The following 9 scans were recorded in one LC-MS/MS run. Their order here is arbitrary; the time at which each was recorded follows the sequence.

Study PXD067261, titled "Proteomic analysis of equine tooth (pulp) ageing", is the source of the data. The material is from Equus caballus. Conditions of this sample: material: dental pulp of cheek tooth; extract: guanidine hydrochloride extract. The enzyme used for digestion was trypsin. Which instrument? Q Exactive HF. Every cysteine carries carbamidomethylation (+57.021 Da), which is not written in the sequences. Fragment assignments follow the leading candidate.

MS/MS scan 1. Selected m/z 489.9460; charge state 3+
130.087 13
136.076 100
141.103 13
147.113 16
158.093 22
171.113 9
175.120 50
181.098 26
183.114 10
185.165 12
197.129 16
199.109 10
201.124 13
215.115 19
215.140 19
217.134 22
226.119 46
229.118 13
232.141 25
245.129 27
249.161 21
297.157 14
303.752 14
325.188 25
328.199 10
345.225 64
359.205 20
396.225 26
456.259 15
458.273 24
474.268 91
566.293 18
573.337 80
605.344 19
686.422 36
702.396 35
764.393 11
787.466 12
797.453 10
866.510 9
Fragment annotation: {"474.268": "y4", "573.337": "y5", "345.225": "y3", "175.120": "y1", "226.119": "int PQ", "686.422": "y6", "181.098": "int TP-H2O", "396.225": "b4", "232.141": "y2", "325.188": "int PQV", "158.093": "y1-NH3", "215.140": "int TL", "215.115": "y2-NH3", "566.293": "b6-H2O", "197.129": "int TL-H2O", "456.259": "y4-H2O", "297.157": "b3", "141.103": "a2", "229.118": "int VE", "201.124": "int VE-CO", "787.466": "y7", "764.393": "b8-H2O", "328.199": "y3-NH3", "199.109": "int TP", "171.113": "int IG", "866.510": "y8-H2O"}
Hits:
1) APQVSTPTLVEIGR [confident]
RT: 49.5 min

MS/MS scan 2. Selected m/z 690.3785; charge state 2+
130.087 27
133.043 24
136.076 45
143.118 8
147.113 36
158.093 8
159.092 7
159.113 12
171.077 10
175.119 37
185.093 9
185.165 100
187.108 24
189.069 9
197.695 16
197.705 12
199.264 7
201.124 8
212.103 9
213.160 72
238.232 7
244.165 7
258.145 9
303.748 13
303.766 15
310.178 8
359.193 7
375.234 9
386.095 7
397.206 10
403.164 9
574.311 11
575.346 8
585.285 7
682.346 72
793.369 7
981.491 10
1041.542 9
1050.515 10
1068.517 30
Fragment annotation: {"185.165": "a2", "213.160": "b2", "682.346": "y6", "136.076": "imm(Y)", "147.113": "y1", "1068.517": "y10", "130.087": "y1-NH3", "187.108": "int VS", "159.113": "int VS-CO", "981.491": "y9", "397.206": "y3", "1050.515": "y10-H2O", "258.145": "int SGL", "185.093": "int PS", "310.178": "y2", "793.369": "y7-H2O", "585.285": "y5"}
Hits:
1) VLVSGLEPSTSYK [confident]
RT: 43.5 min

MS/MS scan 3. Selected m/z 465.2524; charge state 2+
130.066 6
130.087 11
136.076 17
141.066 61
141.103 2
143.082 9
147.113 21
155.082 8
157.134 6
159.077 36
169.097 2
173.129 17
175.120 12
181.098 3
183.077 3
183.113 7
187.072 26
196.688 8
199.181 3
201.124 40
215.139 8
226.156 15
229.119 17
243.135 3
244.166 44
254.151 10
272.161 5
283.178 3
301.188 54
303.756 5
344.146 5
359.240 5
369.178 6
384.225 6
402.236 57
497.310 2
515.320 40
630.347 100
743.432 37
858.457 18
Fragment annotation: {"630.347": "y6", "402.236": "y4", "301.188": "y3", "244.166": "y2", "515.320": "y5", "201.124": "int DI-CO", "743.432": "y7", "159.077": "a2", "187.072": "b2", "147.113": "y1", "858.457": "y8", "229.119": "int DI", "226.156": "y2-H2O", "130.087": "y1-NH3", "155.082": "int GP", "215.139": "int IT", "384.225": "y4-H2O", "272.161": "a3", "344.146": "int DID", "283.178": "y3-H2O", "497.310": "y5-H2O"}
Hits:
1) ADIDITGPK [confident]
RT: 33.7 min

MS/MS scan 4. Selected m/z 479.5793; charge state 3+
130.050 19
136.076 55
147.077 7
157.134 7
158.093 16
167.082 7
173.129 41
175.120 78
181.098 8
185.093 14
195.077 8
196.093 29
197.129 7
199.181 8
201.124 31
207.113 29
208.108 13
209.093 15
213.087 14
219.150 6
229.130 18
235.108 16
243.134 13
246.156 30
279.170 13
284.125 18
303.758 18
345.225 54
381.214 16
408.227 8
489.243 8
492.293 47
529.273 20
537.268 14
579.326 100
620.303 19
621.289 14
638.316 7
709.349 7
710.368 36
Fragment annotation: {"579.326": "y5", "175.120": "y1", "345.225": "y3", "492.293": "y4", "173.129": "int SL-CO", "710.368": "y6", "201.124": "int SL", "246.156": "y2", "207.113": "int SF-CO", "229.130": "y2-NH3", "235.108": "int SF", "158.093": "y1-NH3", "209.093": "b2-NH3", "185.093": "int PS", "537.268": "b5-H2O", "208.108": "b2-H2O", "243.134": "int LE", "408.227": "b4-H2O", "638.316": "b6-H2O", "167.082": "int PS-H2O", "709.349": "b7-H2O"}
Hits:
1) QPSLETAMSFVAR [confident]
RT: 58.9 min

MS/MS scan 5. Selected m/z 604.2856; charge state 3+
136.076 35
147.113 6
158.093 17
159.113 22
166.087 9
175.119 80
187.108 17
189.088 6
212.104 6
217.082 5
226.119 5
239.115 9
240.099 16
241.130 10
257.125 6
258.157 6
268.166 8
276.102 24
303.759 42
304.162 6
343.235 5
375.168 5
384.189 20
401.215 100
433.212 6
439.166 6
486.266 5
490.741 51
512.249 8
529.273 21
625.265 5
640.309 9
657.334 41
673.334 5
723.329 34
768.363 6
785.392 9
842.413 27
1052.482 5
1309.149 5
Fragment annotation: {"401.215": "y3", "175.119": "y1", "657.334": "y5", "136.076": "imm(Y)", "842.413": "y7", "276.102": "int M(ox)Q", "159.113": "a2", "529.273": "y4", "384.189": "y3-NH3", "187.108": "b2", "158.093": "y1-NH3", "785.392": "y6", "640.309": "y5-NH3", "268.166": "b3-H2O", "512.249": "y4-NH3", "439.166": "int M(ox)QY", "768.363": "y6-NH3", "433.212": "b4", "304.162": "y2", "257.125": "int QQ", "226.119": "int QP", "375.168": "int VM(ox)Q"}
Hits:
1) VSVM(ox)QYSGTGQQQPER [confident]
RT: 29.2 min

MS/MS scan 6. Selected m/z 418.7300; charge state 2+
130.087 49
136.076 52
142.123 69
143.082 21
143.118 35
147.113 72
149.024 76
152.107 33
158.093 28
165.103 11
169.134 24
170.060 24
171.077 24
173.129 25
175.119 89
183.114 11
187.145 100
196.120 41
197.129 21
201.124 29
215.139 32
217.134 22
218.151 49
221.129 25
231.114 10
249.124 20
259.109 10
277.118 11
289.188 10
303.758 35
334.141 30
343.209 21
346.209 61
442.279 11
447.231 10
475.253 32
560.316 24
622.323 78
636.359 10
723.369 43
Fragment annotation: {"187.145": "a2", "622.323": "y6", "147.113": "y1", "346.209": "y4", "218.151": "y2", "130.087": "y1-NH3", "723.369": "y7", "475.253": "y5", "215.139": "b2", "334.141": "int FEG", "201.124": "y2-NH3", "221.129": "int TF-CO", "197.129": "b2-H2O", "143.082": "int AA", "249.124": "int TF", "277.118": "int FE", "289.188": "y3", "259.109": "int FE-H2O", "231.114": "int TF-H2O"}
Hits:
1) LTFEGAAK [confident]
RT: 29.3 min

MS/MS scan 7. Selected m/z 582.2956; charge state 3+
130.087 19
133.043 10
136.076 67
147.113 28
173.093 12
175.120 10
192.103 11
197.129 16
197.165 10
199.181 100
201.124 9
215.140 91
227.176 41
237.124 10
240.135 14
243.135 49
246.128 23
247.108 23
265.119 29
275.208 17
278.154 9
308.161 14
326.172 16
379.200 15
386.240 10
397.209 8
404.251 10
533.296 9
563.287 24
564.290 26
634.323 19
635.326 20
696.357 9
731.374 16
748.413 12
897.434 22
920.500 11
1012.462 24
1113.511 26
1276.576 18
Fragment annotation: {"199.181": "a2", "215.140": "int LE-CO", "136.076": "imm(Y)", "243.135": "int LE", "227.176": "b2", "265.119": "int YT", "147.113": "y1", "1113.511": "y9", "1012.462": "y8", "247.108": "int YT-H2O", "897.434": "y7", "130.087": "y1-NH3", "1276.576": "y10", "275.208": "y2", "386.240": "y3-H2O", "404.251": "y3", "237.124": "int YT-CO", "696.357": "y5", "533.296": "y4"}
Hits:
1) LLLEYTDSNYEEKK [confident]
RT: 40.8 min

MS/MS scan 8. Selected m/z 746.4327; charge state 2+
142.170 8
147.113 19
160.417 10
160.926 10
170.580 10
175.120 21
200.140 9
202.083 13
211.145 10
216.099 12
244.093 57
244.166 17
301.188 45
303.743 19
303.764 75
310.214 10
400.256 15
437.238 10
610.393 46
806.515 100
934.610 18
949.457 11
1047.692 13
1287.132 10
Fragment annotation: {"806.515": "y8", "244.093": "b2", "610.393": "y6", "301.188": "y3", "147.113": "y1", "934.610": "y9", "244.166": "y2", "400.256": "y4", "202.083": "int SN", "1047.692": "y10", "216.099": "a2", "211.145": "int PI", "310.214": "int VPI"}
Hits:
1) NESNLKPVPIVGPK [confident]
RT: 35.0 min

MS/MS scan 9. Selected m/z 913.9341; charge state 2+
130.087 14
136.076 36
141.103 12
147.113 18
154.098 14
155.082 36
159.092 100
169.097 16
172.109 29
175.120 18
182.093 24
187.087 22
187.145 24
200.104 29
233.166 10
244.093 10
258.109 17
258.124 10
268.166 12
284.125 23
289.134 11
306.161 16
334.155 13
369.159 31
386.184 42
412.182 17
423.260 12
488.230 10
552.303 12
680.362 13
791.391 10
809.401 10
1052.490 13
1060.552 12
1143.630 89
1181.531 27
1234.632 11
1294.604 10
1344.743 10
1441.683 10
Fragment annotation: {"159.092": "imm(W)", "386.184": "b3", "136.076": "imm(Y)", "369.159": "b3-NH3", "172.109": "a2", "200.104": "b2", "1181.531": "y9", "182.093": "b2-H2O", "147.113": "y1", "258.109": "int EQ", "306.161": "int WF-CO", "130.087": "y1-NH3", "334.155": "int WF", "1052.490": "y8", "680.362": "y5", "423.260": "y3", "552.303": "y4", "244.093": "int EN", "258.124": "int AW", "809.401": "y6", "1441.683": "y11", "791.391": "y6-H2O"}
Hits:
1) QAWFIENEEQEYIK [confident]
RT: 58.3 min